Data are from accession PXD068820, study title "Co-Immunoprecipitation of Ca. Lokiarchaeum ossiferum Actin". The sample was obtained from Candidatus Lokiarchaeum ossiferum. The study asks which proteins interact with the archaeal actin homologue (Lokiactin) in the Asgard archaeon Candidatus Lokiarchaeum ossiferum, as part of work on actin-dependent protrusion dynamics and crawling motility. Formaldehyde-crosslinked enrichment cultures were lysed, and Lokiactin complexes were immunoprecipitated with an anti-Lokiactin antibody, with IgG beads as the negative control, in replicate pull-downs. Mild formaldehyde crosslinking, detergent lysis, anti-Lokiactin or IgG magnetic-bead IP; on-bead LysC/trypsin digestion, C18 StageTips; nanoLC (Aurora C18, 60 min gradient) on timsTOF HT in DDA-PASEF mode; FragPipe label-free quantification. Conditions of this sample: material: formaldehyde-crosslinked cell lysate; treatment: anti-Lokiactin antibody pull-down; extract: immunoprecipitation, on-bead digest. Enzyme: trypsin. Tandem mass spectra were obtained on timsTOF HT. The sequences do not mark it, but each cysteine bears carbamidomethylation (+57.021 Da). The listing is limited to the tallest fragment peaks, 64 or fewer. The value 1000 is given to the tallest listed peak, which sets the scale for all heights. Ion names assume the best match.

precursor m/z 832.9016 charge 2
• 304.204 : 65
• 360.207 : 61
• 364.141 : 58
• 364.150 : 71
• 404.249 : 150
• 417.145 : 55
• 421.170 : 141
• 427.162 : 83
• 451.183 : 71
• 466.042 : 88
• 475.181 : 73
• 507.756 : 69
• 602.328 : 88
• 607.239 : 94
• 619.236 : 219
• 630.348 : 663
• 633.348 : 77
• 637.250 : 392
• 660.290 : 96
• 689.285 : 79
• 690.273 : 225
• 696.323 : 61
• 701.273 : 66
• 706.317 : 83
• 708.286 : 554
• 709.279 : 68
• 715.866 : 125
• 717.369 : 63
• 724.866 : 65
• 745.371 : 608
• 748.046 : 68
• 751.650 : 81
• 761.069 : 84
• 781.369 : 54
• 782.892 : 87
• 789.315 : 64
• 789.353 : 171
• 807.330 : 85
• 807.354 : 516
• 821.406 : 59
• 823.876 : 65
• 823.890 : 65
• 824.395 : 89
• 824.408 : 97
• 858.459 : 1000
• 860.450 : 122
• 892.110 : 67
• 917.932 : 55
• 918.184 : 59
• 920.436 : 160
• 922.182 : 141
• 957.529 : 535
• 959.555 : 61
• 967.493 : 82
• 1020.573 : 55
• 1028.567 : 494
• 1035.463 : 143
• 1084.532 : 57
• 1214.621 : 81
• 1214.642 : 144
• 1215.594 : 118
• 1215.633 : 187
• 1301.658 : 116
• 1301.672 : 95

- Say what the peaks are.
  404.249 y4 | 630.348 y6 +PE | 745.371 y7 +D | 858.459 y8 +L | 957.529 y9 +V | 1028.567 y10 +A | 1214.621 y12 +GE | 1301.658 y13 +S | 724.866 y14 2+ +F | 364.150 b3 +TDF | 451.183 b4 +S | 637.250 b6 +GE | 708.286 b7 +A | 807.354 b8 +V | 920.436 b9 +L | 1035.463 b10 +D | 715.866 y14-H2O 2+ | 619.236 b6-H2O | 690.273 b7-H2O | 789.353 b8-H2O | 823.890 precursor-H2O 2+ | 824.395 precursor-NH3 2+ | 421.170 internal FSGE

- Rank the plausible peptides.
  TDFSGEAVLDPETGVK (prob. 0.99)

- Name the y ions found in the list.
  y4, y6, y7, y8, y9, y10, y12, y13 and y14.